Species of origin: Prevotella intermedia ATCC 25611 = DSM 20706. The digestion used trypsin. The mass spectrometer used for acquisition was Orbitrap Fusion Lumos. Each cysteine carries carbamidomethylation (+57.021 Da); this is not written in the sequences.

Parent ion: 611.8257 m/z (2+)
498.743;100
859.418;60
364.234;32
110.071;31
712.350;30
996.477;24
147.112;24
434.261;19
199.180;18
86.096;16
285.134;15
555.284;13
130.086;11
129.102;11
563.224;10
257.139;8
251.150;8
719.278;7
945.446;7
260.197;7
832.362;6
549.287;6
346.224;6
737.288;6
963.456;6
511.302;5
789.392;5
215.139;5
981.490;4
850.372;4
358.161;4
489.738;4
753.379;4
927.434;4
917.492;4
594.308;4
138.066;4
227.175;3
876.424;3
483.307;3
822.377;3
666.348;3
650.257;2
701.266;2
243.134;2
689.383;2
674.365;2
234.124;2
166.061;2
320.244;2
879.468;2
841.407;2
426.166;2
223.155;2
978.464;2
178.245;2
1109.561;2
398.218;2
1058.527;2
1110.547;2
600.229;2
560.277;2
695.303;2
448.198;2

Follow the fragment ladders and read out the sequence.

For the precursor at m/z 611.8257 in charge state 2+, the neutral mass is 1221.637 Da.

y fragments, read from the C-terminus, starting with one water and one proton (19.018):
y1 147.112: +128.094 = K
y2 260.197: +113.085 = L/I
y4 434.261: +174.064 = perhaps S + S
y5 549.287: +115.026 = D
y6 712.350: +163.063 = Y
y7 859.418: +147.068 = F
y8 996.477: +137.059 = H
y9 1109.561: +113.084 = L/I
MH+ - last y ion: 113.08 = L/I

From a start of one proton (1.007), the b ions read from the N-terminal end:
b2 227.175: +226.168 = perhaps L/I + L/I
b3 364.234: +137.059 = H
b4 511.302: +147.068 = F
b5 674.365: +163.063 = Y
b6 789.392: +115.027 = D
b7 876.424: +87.032 = S
b8 963.456: +87.032 = S
What is left from the last b ion to MH+ less water: 241.18 = a gap that could be K + L/I

For the matched peptide, LLHFYDSSIK, the calculated mass is 1221.639 Da. The steps do not tell L from I, so the letters chosen there are not shown by the ladders.

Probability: 99%
Ions assigned:
ion	m/z
y1	147.112
y2	260.197
y4	434.261
y5	549.287
y6	712.350
y7	859.418
y8	996.477
y8(2+)	498.743
y9	1109.561
y9(2+)	555.284
b2	227.175
b3	364.234
b4	511.302
b5	674.365
b6	789.392
b7	876.424
b8	963.456
y1-H2O	129.102
y1-NH3	130.086
y7-H2O	841.407
y8-H2O	978.464
y8-H2O(2+)	489.738
b3-H2O	346.224
b8-H2O	945.446
b9-H2O	1058.527
a2	199.180
a4	483.307
internal LH-CO	223.155
internal LH	251.150
internal HF-CO	257.139
internal HF	285.134
internal LHF	398.218
internal FYD	426.166
internal HFY	448.198
internal HFYD	563.224
immonium L/I	86.096
immonium H	110.071